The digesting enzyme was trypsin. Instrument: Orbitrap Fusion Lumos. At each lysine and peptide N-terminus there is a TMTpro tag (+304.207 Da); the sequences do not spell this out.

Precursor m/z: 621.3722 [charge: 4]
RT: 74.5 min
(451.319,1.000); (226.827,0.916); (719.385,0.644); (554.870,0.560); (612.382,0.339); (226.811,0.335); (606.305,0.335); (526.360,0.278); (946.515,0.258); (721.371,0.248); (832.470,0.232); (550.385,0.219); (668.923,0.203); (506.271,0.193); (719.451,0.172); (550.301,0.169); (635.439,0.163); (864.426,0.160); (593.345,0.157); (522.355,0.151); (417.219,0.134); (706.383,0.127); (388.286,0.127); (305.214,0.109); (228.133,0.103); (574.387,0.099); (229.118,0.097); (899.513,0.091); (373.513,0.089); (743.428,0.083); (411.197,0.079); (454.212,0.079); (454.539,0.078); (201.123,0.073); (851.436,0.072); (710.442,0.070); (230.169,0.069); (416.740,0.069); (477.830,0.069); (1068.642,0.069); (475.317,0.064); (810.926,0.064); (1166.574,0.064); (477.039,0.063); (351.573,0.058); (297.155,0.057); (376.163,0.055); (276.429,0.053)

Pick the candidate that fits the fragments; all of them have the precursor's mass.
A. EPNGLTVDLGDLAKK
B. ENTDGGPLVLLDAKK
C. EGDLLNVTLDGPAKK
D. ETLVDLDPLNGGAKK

Answer: C
Totals of matched b and y ions: 2 for A, 2 for B, 11 for C and 2 for D.

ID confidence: 98%
Identified fragments:
- int(VT), 201.123
- int(LN), 228.133
- int(DL), 229.118
- intact tag, 305.214
- y(1), 451.319
- y(3)²⁺, 477.830
- y(4)²⁺, 526.360
- y(5)²⁺, 554.870
- b(3), 606.305
- y(6)²⁺, 612.382
- y(7)²⁺, 668.923
- y(8)-H2O²⁺, 710.442
- b(4), 719.385
- y(8)²⁺, 719.451
- b(5), 832.470
- b(6), 946.515